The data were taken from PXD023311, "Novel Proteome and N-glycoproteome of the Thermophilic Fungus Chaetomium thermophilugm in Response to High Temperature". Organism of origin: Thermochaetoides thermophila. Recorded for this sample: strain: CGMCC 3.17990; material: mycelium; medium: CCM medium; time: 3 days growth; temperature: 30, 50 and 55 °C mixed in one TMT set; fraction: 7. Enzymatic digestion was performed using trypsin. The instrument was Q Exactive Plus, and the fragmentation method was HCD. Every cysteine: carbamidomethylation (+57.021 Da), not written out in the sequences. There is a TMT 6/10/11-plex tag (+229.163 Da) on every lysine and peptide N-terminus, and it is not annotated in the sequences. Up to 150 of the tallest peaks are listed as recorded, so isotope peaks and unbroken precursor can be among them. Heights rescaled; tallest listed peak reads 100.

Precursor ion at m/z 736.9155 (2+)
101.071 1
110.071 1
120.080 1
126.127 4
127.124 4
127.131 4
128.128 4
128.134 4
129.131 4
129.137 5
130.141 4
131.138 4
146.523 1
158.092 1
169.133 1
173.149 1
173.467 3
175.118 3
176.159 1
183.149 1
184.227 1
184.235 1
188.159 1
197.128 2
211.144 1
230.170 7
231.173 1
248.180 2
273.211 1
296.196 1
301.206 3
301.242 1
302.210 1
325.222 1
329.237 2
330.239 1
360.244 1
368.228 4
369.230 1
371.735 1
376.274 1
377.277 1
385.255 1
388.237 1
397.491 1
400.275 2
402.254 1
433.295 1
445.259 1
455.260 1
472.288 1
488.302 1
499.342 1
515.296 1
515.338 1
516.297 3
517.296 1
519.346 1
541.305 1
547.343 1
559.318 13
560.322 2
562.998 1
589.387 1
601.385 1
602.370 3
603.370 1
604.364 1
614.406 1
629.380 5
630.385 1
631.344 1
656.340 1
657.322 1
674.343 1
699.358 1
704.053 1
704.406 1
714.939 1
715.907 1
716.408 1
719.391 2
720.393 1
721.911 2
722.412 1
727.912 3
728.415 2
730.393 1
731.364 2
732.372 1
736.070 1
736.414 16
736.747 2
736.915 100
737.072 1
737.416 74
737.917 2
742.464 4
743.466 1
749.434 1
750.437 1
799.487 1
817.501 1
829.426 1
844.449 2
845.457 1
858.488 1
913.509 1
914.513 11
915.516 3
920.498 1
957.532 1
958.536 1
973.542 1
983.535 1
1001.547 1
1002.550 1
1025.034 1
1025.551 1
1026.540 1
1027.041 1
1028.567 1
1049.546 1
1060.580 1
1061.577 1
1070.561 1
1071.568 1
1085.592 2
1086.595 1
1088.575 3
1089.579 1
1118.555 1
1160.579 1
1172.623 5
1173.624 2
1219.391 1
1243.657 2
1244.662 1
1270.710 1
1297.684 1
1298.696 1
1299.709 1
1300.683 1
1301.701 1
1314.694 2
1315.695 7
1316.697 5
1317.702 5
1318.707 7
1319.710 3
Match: ASGALIGDSSPIR
Certainty: 99%
Also possible: -
Formula: C60[13C]4H110N17[15N]O21
Theoretical neutral mass: 1471.8197 Da
Precursor error: -2.2 ppm
Matched intensity: 77%
From protein: DNA replication licensing factor MCM4 (CTHT_0057150, G0SCG6)
Organism: Chaetomium thermophilum
Measured neutral mass: 1471.816 Da
Fragment matches:
126.127  reporter
127.124  reporter
127.131  reporter
128.128  reporter
128.134  reporter
129.131  reporter
129.137  reporter
130.141  reporter
131.138  reporter
158.092  y1-NH3
175.118  y1
183.149  int(PI-CO)
211.144  int(PI)
230.170  intact tag
231.173  intact tag 13C
273.211  a1
301.206  b1
302.210  b1 13C
360.244  a2
368.228  y3-NH3
369.230  y3-NH3 13C
385.255  y3
388.237  b2
445.259  b3
455.260  y4-NH3
472.288  y4
488.302  a4
516.297  b4
517.296  b4 13C
541.305  y5-H2O
559.318  y5
560.322  y5 13C
601.385  a5
629.380  b5
630.385  b5 13C
656.340  y6-H2O
657.322  y6-NH3
674.343  y6
727.912  p-H2O^2
728.415  p-H2O^2 13C
731.364  y7
732.372  y7 13C
736.915  p^2
737.416  p^2 13C
737.917  p^2 13C2
742.464  b6
743.466  b6 13C
799.487  b7
844.449  y8
845.457  y8 13C
914.513  b8
915.516  b8 13C
957.532  y9
958.536  y9 13C
973.542  a9
983.535  b9-H2O
1001.547  b9
1002.550  b9 13C
1028.567  y10
1060.580  a10
1061.577  a10 13C
1070.561  b10-H2O
1071.568  b10-H2O 13C
1085.592  y11
1086.595  y11 13C
1088.575  b10
1089.579  b10 13C
1172.623  y12
1173.624  y12 13C